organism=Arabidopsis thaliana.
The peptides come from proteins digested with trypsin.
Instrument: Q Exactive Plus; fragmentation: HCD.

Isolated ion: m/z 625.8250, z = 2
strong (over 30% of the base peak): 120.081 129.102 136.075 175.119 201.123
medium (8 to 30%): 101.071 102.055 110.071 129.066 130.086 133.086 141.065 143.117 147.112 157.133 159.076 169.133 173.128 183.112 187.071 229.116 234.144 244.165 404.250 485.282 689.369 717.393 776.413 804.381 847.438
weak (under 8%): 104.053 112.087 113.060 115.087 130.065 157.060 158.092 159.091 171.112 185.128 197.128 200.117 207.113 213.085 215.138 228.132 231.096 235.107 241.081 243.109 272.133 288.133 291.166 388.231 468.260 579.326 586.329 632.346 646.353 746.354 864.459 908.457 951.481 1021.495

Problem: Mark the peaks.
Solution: 120.081 [imm(F)], 129.102 [y1-H2O], 147.112 [y1], 130.086 [y1-NH3], 187.071 [b2], 847.438 [y8-NH3], 717.393 [y7], 159.076 [a2], 101.071 [imm(Q)], 404.250 [y4], 234.144 [y2], 291.166 [y3], 951.481 [y9], 646.353 [y6], 864.459 [y8]

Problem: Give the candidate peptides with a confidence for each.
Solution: ADLSFANQLGSK
P(correct): 99%